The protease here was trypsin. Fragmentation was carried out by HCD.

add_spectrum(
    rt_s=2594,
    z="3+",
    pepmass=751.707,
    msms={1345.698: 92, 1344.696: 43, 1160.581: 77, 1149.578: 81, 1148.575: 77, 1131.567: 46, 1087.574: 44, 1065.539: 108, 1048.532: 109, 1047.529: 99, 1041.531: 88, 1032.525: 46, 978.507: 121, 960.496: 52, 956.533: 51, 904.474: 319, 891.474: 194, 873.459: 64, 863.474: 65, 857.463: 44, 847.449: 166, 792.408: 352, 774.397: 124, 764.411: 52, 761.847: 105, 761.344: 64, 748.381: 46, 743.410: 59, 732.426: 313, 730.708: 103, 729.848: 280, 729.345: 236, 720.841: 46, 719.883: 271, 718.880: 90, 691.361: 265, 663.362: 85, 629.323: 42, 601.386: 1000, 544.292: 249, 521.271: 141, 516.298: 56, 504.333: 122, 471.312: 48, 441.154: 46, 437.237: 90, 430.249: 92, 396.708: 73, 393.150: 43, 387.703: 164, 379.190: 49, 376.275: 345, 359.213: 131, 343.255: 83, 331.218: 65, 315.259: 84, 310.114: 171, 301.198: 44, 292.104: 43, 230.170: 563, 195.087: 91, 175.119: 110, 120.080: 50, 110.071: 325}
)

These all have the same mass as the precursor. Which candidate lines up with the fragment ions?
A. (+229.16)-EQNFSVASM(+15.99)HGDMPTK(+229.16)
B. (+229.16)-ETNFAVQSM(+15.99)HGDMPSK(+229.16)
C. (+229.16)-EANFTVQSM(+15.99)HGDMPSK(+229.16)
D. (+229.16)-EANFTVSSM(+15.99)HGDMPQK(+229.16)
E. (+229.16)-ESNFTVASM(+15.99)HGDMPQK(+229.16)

The answer is (+229.16)-EANFTVSSM(+15.99)HGDMPQK(+229.16), option D.

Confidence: 99%
Identified fragments: 376.28 is y(1); 504.33 is y(2); 601.39 is y(3); 301.20 is y(3)²⁺; 732.43 is y(4); 847.45 is y(5); 904.47 is y(6); 1041.53 is y(7); 521.27 is y(7)²⁺; 359.21 is b(1); 430.25 is b(2); 544.29 is b(3); 691.36 is b(4); 792.41 is b(5); 891.47 is b(6); 978.51 is b(7); 1065.54 is b(8); 761.34 is b(12)²⁺; 774.40 is b(5)-H2O; 873.46 is b(6)-H2O; 960.50 is b(7)-H2O; 1047.53 is b(8)-H2O; 1148.58 is b(9)-CH4SO; 331.22 is a(1); 516.30 is a(3); 663.36 is a(4); 764.41 is a(5); 195.09 is HG internal; 310.11 is HGD internal; 441.15 is HGDM internal; 110.07 is immonium H; 120.08 is immonium F; 230.17 is tag ion; 761.85 is b(12)²⁺+i; 1048.53 is b(8)-H2O+i; 1149.58 is b(9)-CH4SO+i